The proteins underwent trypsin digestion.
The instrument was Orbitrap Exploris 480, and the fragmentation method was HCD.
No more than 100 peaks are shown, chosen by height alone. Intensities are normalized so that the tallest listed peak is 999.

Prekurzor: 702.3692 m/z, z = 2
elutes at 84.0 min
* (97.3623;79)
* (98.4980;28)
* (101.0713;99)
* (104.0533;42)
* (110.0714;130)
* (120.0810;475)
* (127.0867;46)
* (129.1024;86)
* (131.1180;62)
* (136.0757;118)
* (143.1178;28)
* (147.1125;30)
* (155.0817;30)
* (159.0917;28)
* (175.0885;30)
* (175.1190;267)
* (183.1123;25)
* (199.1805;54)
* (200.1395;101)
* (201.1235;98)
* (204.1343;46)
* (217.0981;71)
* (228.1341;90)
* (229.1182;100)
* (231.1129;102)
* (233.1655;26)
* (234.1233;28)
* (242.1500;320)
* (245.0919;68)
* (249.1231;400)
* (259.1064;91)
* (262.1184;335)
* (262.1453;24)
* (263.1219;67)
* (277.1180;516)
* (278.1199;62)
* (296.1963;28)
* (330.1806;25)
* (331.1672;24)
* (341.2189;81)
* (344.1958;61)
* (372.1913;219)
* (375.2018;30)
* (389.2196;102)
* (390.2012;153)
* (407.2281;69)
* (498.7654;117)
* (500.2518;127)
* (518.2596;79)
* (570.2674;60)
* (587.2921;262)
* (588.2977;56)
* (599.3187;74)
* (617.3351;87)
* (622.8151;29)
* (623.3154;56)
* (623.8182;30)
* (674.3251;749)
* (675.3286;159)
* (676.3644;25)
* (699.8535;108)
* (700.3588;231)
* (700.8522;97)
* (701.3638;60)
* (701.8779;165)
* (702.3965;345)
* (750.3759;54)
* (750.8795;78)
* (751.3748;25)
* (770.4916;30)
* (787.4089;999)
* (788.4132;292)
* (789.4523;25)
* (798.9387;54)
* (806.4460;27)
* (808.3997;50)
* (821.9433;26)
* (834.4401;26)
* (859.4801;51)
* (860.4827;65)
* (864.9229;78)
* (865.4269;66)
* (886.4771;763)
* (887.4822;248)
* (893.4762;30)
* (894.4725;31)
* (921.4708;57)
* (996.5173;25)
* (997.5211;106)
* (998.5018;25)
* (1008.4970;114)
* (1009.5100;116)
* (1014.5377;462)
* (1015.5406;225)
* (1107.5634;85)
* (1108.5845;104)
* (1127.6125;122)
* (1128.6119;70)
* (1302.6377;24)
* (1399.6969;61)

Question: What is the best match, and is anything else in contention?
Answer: EFLQVISPWER
Certainty: 99%
Alternative assignments: none found

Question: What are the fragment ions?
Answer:
ion	m/z
y6	787.41
y7	886.48
y5	674.33
b2	277.12
F immonium	120.08
y8	1014.54
a2	249.12
int LQ	242.15
y6 iso1	788.41
y1	175.12
y4	587.29
y7 iso1	887.48
y8 iso1	1015.54
b3-18	372.19
y5 iso1	675.33
b3	390.20
b4-18	500.25
y9	1127.61
y8-18^2+	498.77
int FLQ	389.22
int QV-28	200.14
Q immonium	101.07
int IS	201.12
b2-18	259.11
int QV	228.13
b5	617.34
int LQV	341.22
b4	518.26
b5-18	599.32
y9 iso1	1128.61
b2 iso1	278.12
y4-17	570.27
y4 iso1	588.30
W immonium	159.09
y8-18	996.52
int IS-18	183.11
Probable co-eluting peptide: FNIIDTPGHVDFTIEVER [z=3] - b2 262.12, b3 375.20, y7 893.48, y8 1008.50, y9 1107.56